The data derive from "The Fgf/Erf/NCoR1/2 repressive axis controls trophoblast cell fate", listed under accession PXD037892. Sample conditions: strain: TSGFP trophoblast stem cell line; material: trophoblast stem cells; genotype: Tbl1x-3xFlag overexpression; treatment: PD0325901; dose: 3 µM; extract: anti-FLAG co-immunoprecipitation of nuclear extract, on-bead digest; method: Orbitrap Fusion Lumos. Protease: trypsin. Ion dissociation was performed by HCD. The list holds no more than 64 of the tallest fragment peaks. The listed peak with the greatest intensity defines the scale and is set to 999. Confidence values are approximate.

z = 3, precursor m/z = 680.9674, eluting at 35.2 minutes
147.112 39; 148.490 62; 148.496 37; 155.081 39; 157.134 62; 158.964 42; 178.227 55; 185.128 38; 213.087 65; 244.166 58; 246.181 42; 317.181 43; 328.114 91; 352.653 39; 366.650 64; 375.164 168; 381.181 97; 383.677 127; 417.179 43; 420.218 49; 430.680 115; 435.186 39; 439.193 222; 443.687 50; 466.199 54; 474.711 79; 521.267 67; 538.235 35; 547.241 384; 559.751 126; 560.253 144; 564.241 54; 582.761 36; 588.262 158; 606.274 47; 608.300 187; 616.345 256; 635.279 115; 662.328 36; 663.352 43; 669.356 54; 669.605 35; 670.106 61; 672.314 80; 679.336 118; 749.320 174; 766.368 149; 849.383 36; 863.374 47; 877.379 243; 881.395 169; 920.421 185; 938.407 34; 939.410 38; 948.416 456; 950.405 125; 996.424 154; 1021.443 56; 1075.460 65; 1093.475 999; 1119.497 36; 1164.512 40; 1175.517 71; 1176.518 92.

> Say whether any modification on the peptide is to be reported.
No reportable modification.

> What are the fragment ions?
- internal PD, 213.087
- internal PDD, 328.114
- b6-NH3++, 366.650
- b6++, 375.164
- y4+, 420.218
- b7-NH3++, 430.680
- b7++, 439.193
- b8-NH3++, 466.199
- b8++, 474.711
- y5+, 521.267
- y11-H2O++, 538.235
- y11++, 547.241
- b4+, 564.241
- y12++, 582.761
- y6+, 608.300
- b5+, 635.279
- y7+, 679.336
- b6+, 749.320
- y8+, 766.368
- a7+, 849.383
- b7+, 877.379
- y9+, 881.395
- a8+, 920.421
- y18++, 939.410
- b8+, 948.416
- y10+, 996.424
- y11-H2O+, 1075.460
- y11+, 1093.475
- y12+, 1164.512

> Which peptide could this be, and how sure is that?
* YREDANQAPDDSASTTGSR 0.99
Likely co-fragmented peptide: ALGPASEQSENEK [z=2] - y1+ 147.112, b2+ 185.128, y5+ 606.274, y7+ 863.374, y8+ 950.405, y9+ 1021.443, y11+ 1175.517